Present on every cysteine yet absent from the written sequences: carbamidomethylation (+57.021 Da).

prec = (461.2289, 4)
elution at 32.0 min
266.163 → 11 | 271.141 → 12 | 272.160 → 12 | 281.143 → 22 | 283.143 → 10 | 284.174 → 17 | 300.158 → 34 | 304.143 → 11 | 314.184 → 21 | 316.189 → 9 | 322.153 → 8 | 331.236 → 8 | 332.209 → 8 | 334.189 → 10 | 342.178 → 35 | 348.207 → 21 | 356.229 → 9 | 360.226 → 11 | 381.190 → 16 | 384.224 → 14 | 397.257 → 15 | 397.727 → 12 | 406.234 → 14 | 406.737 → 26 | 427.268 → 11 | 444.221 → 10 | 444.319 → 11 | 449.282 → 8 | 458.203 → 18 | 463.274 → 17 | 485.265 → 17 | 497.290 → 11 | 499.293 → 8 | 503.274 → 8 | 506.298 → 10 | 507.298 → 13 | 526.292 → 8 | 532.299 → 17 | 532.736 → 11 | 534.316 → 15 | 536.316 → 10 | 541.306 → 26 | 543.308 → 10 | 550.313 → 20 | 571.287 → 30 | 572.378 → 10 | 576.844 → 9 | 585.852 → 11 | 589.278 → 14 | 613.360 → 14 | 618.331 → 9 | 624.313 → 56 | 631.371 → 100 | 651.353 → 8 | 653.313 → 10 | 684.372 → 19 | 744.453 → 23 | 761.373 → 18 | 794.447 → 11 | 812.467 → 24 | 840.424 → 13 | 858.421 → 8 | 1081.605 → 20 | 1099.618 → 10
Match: MLSPHVLGMDHYNTAR (0.90)
Formula: C79H124N24O23S2; Precursor mass error: +8.3 ppm; Share of listed intensity explained: 12%; Bond coverage: 4 of 15; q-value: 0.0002; Stretches of unproven order: M1-V6, G8-D10, Y12-R16
Annotation: 624.313 y5 | 761.373 y6 | 381.190 y6²⁺ | 589.278 y10²⁺ | 532.736 y9²⁺ | 444.221 y4-NH3

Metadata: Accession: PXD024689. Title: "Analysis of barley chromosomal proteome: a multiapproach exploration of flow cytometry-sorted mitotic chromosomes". Organism of origin: Hordeum vulgare. Formaldehyde-fixed flow-sorted chromosomes were decrosslinked by heat, DNA digested by nuclease, proteins digested with trypsin in-gel or in-solution, peptides fractionated by SCX or reversed-phase microgradient, then nanoLC-MS/MS on a maXis UHR-Q-TOF, top-5 data-dependent CID. Conditions of this sample: strain: Morex. Digestion: trypsin. The instrument in this experiment was maXis.